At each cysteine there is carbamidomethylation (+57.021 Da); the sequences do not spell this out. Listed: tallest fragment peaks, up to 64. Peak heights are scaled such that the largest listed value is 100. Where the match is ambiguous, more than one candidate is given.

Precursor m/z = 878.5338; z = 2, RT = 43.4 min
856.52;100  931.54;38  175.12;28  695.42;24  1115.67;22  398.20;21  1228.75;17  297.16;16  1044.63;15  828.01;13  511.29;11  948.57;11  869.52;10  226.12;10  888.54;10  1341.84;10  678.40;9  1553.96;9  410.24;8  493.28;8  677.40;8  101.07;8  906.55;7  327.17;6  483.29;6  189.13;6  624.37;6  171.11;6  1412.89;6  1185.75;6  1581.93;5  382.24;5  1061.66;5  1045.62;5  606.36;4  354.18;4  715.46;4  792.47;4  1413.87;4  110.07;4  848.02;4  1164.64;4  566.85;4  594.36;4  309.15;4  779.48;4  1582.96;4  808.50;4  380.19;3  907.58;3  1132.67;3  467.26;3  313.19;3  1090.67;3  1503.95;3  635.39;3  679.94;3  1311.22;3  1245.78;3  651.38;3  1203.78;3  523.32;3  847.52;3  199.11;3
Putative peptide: TPQALLAIPRPPGGVLR 99%
Mods: none
Elemental formula: C80H138N24O20
Bonds covered: 10 of 16
Precursor neutral mass: 1755.053 Da
Residues the ladder does not order: P9-R10, P11-L16
Assignments:
101.07	imm(Q)
171.11	a_2
175.12	y_1
199.11	b_2
226.12	internal PQ
297.16	internal PQA
309.15	b_3-H2O
313.19	internal QAL
327.17	b_3
380.19	b_4-H2O
398.20	b_4
410.24	internal PQAL
483.29	a_5
493.28	b_5-H2O
511.29	b_5
523.32	internal PQALL
566.85	y_11^2
594.36	internal PQALLA
606.36	b_6-H2O
624.37	b_6
677.40	b_7-H2O
678.40	b_7-NH3
679.94	y_13^2
695.42	b_7
715.46	y_14^2
779.48	y_15^2
808.50	b_8
828.01	y_16^2
869.52	precursor-H2O^2
931.54	y_9-NH3
948.57	y_9
1044.63	b_10-NH3
1061.66	b_10
1115.67	y_11-NH3
1228.75	y_12-NH3
1245.78	y_12
1341.84	y_13-NH3
1412.89	y_14-NH3
1553.96	a_16
1581.93	b_16

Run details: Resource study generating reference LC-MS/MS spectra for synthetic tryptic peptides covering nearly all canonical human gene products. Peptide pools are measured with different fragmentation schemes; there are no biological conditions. The sample: run type: standard. Ions fragmented via HCD. Material: synthetic peptides.